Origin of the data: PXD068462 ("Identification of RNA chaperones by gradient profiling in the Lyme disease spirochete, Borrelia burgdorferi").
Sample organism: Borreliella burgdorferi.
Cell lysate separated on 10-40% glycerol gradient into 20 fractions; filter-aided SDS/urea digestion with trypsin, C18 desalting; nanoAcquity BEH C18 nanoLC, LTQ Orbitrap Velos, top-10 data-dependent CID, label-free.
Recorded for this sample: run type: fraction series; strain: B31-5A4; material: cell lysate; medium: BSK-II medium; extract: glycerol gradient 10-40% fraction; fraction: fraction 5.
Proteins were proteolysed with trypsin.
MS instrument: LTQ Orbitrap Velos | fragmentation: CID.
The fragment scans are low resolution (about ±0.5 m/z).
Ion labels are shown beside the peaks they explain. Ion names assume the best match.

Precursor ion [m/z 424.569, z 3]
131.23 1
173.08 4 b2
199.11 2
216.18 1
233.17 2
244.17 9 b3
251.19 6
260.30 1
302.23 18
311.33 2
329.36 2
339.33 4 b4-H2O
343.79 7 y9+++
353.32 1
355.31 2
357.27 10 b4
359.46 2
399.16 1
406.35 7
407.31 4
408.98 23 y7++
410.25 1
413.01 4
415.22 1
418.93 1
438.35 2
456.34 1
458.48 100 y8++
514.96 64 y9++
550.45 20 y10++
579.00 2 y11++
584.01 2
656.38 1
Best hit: DGAIVVDGREIK
Probability: 99%
Explained intensity: 78%
From protein: Glyceraldehyde-3-phosphate dehydrogenase (gap, P46795)
Species: Borreliella burgdorferi
Neutral mass: 1270.685 Da
Order not shown by the fragments: V6-K12